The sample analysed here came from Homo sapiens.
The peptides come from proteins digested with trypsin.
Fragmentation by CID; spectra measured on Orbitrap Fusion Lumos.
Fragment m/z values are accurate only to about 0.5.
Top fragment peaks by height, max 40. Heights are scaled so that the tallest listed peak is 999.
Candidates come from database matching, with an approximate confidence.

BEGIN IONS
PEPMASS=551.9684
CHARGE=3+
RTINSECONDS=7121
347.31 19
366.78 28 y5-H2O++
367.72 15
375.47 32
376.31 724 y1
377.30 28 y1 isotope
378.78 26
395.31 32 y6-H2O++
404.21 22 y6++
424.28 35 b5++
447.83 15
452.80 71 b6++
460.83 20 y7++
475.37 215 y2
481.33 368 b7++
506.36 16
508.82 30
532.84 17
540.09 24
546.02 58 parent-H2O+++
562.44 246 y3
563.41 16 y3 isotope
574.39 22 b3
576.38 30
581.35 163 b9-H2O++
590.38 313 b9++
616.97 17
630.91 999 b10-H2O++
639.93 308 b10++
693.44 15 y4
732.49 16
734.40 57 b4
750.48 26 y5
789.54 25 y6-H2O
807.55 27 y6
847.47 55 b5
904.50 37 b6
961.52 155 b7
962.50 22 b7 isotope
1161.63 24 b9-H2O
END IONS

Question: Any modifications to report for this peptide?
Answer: Yes, the peptide has a TMT 6/10/11-plex tag on the N-terminus, carbamidomethylation on C1, carbamidomethylation on C4 and a TMT 6/10/11-plex tag on K11.

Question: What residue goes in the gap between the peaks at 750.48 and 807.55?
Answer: A gap of 57.07 fits glycine (G), residue mass 57.02.

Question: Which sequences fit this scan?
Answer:
1. (+229.16)-C(+57.02)ALC(+57.02)IGGMSVK(+229.16) (near certain)

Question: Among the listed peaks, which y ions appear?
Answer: y1, y2, y3, y4, y5, y6 and y7.

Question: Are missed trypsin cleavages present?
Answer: There are none.

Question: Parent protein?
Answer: Probable ATP-dependent RNA helicase DDX41 (DDX41, Q9UJV9), residues 294 to 304.

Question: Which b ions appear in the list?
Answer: b3, b4, b5, b6, b7, b9 and b10.